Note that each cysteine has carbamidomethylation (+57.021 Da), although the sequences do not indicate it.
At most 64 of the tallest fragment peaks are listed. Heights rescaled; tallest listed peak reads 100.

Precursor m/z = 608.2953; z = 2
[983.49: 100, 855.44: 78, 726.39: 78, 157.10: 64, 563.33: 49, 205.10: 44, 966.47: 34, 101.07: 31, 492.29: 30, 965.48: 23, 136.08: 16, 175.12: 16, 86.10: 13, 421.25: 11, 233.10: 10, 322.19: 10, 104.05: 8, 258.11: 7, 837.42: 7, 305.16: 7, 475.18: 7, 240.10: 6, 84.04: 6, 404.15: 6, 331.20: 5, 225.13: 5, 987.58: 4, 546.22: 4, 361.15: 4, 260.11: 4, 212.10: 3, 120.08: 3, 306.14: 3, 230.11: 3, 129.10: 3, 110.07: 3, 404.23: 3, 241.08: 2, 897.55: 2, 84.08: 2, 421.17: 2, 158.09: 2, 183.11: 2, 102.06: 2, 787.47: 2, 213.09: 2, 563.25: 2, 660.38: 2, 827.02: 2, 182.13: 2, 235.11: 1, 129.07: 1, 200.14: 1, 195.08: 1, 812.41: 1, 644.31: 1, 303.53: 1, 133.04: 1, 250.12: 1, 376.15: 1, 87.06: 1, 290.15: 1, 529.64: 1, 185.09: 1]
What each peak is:
101.07,imm Q
102.06,imm E
104.05,imm M
120.08,imm F
136.08,imm Y
158.09,y1-17
175.12,y1
205.10,a2
230.11,int(QE-28)
233.10,b2
235.11,int(YA)
240.10,int(QE-18)
258.11,int(QE)
260.11,int(MQ)
305.16,y2-17
306.14,int(YAA)
322.19,y2
361.15,b3
404.23,y3-17
421.17,int(QEY)
421.25,y3
492.29,y4
563.33,y5
726.39,y6
837.42,y7-18
855.44,y7
965.48,y8-18
966.47,y8-17
983.49,y8
Peptide: TMQEYAAVFR - secure
Chemical formula: C54H82N14O16S
Calculated mass: 1214.5754 Da
Error: +0.5 ppm
Bonds covered: 8 of 9
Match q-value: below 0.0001
From protein: Succinate dehydrogenase [ubiquinone] flavoprotein subunit, mitochondrial (G4LY63)
Position in protein: 503-512
Taxon: Schistosoma mansoni
Measured neutral mass: 1214.576 Da
Order taken from the database: T1-M2

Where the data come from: organism=Schistosoma mansoni. Conditions of this sample: material: esophageal fragment; time: adult, 45 days after mouse infection. The sample was digested using trypsin.